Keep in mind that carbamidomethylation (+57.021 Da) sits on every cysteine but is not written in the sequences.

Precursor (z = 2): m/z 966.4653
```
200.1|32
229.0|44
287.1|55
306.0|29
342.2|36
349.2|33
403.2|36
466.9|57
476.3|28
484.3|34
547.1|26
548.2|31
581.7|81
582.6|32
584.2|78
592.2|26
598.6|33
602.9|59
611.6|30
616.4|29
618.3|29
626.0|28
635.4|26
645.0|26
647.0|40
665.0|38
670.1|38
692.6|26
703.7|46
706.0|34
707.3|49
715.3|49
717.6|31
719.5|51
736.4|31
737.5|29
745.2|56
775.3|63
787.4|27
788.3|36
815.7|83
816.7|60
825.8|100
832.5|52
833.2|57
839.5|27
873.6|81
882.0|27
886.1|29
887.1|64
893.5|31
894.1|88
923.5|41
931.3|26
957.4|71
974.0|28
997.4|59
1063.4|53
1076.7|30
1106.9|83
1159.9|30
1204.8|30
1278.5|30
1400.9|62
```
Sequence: NNITGNNEQLQASAQMAK - highly likely
Modifications: none
Formula: C77H130N26O30S
Theoretical neutral mass: 1930.9167 Da
Precursor mass error: -0.3 ppm
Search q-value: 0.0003
Observed mass: 1930.916 Da
Assigned peaks:
200.1  y2-H2O+
229.0  b2+
342.2  b3+
349.2  y3+
548.2  y5+
602.9  y11++
618.3  y6-NH3+
635.4  y6+
839.5  b8-H2O+
957.4  precursor-H2O++
1204.8  y11+

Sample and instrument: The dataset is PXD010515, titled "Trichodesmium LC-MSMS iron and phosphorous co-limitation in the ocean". The specimen is from Trichodesmium erythraeum IMS101. Protein digestion was performed with trypsin. Instrument | Orbitrap Fusion. The fragment scans are low resolution (about ±0.5 m/z).